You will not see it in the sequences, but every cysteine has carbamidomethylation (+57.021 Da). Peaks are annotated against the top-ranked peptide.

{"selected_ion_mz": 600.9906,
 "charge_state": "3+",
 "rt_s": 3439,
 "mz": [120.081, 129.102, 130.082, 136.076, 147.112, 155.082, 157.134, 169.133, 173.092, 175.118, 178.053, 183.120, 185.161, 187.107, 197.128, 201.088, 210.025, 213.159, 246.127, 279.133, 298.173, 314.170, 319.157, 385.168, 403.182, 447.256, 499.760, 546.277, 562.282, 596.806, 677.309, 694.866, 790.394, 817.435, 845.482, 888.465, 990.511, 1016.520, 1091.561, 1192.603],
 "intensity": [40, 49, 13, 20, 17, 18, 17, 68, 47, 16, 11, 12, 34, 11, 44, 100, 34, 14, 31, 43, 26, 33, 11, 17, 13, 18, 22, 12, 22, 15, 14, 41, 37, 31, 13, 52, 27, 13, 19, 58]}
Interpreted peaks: y1 (147.112); y3 (319.157); y4 (447.256); y5 (562.282); y6 (677.309); y7 (790.394); y9 (990.511); y10 (1091.561); y10^2+ (546.277); y11 (1192.603); y11^2+ (596.806); y13^2+ (694.866); b2 (201.088); b3 (314.170); y1-H2O (129.102); a2 (173.092); int(VP-CO) (169.133); int(VP) (197.128); int(IV) (213.159)
Best candidate: AEIVPVTTTVLDDKGDK - 0.99
Molecular formula: C78H133N19O29; Monoisotopic mass: 1799.9517 Da; Error: -0.9 ppm; Explained intensity: 57%; Cleavages seen: 12 of 16; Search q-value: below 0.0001; Protein match: 3-ketoacyl-CoA thiolase A, peroxisomal (Acaa1a, Q921H8); Measured neutral mass: 1799.950 Da; Order not shown by the fragments: A1-E2, P5-V6, T9-V10, G15-D16

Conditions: Biological source: Mus musculus. Sample details: material: neural stem cell line from fetal forebrain. Digestion enzyme: trypsin. MS instrument: Q Exactive.